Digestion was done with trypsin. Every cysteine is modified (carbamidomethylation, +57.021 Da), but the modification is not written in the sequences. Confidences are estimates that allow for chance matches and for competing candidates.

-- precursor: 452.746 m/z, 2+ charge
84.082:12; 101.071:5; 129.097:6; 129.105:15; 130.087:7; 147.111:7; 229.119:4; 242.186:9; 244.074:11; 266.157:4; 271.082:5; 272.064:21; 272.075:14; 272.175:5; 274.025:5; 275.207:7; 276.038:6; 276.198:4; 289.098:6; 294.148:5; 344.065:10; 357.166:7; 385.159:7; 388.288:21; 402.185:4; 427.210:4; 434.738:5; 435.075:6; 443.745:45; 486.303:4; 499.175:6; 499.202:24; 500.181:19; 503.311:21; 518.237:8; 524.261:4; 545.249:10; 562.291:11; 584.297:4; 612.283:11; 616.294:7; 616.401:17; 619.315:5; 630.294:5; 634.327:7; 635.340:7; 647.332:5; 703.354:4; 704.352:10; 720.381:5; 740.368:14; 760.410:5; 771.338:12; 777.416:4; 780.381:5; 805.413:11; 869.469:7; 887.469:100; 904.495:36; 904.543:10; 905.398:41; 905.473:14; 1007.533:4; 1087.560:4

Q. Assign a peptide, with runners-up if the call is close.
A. {"QCLDLKK": "98%"}

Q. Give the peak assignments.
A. 147.11 -> y1; 275.21 -> y2; 388.29 -> y3; 503.31 -> y4; 616.40 -> y5; 289.10 -> b2; 402.19 -> b3; 630.29 -> b5; 130.09 -> y1-NH3; 271.08 -> b2-H2O; 272.08 -> b2-NH3; 385.16 -> b3-NH3; 499.20 -> b4-H2O; 500.18 -> b4-NH3; 612.28 -> b5-H2O; 740.37 -> b6-H2O; 101.07 -> a1; 443.75 -> precursor-H2O++; 904.50 -> precursor; 84.08 -> Imm-K-NH3

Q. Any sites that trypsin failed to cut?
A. 1 missed: after K6.

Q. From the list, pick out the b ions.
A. b2, b3 and b5.